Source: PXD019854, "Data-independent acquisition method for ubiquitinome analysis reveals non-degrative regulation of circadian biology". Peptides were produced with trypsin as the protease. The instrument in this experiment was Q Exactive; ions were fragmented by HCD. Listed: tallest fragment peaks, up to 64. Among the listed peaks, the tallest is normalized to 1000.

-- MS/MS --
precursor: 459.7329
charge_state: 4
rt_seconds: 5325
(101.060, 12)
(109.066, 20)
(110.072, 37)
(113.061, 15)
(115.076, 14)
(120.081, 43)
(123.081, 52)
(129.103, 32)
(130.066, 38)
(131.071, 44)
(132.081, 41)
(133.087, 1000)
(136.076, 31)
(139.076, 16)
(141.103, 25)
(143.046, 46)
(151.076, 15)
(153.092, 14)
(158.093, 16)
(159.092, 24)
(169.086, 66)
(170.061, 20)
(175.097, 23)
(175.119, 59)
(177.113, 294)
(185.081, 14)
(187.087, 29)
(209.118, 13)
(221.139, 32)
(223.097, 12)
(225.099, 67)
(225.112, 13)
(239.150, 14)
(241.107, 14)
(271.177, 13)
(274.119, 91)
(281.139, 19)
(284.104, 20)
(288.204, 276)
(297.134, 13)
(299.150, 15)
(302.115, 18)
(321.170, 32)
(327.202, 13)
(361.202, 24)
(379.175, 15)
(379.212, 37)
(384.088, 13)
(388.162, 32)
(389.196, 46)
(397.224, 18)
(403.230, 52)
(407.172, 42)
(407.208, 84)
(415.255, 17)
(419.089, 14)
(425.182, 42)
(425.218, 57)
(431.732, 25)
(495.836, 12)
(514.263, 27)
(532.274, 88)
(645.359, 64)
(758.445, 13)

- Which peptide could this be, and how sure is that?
  1) DWSHYFK[GG]IIEDLR (prob. 0.99)

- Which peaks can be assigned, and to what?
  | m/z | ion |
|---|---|
| 110.072 | H immonium |
| 120.081 | F immonium |
| 136.076 | Y immonium |
| 158.093 | y1-NH3 |
| 159.092 | W immonium |
| 175.119 | y1 |
| 271.177 | y2-NH3 |
| 274.119 | a2 |
| 284.104 | b2-H2O |
| 288.204 | y2 |
| 302.115 | b2 |
| 388.162 | int SHY |
| 403.230 | y3 |
| 514.263 | y4-H2O |
| 532.274 | y4 |
| 645.359 | y5 |
| 758.445 | y6 |

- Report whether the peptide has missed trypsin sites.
  The peptide contains none.

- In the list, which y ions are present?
  y1, y2, y3, y4, y5 and y6.